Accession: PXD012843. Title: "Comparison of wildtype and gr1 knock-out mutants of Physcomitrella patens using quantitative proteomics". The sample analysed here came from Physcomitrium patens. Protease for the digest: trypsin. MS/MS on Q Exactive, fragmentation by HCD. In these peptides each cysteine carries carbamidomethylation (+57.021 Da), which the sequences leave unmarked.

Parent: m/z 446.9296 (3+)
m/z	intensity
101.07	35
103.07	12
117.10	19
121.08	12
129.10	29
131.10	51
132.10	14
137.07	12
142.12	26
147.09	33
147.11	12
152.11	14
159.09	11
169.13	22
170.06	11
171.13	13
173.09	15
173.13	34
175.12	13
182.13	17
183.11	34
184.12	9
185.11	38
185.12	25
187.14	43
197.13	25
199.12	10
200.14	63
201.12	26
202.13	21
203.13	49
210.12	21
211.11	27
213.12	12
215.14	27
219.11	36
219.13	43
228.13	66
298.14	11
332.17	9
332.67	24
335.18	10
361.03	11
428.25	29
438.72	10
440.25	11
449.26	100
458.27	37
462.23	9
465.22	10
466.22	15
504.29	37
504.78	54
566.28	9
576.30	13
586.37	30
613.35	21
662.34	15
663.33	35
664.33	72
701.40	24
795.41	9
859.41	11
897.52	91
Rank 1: LTVQPVDKPVSR - 99%
Mods: none; Elemental formula: C59H103N17O18; Calculated mass: 1337.7667 Da; Backbone bonds with an ion: 7 of 11; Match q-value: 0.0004; From protein: Eukaryotic translation initiation factor 3 subunit M (LOC112291821, A0A2K1JI98); Location: 107-118; Taxon: Physcomitrium patens; Observed mass: 1337.767 Da
Labelled peaks: 101.07: imm(Q); 175.12: y1; 187.14: a2; 197.13: b2-H2O; 215.14: b2; 440.25: y8-H2O²⁺; 449.26: y8²⁺; 458.27: y4; 504.29: y9-H2O²⁺; 504.78: y9-NH3²⁺; 586.37: y5; 613.35: y11²⁺; 701.40: y6; 897.52: y8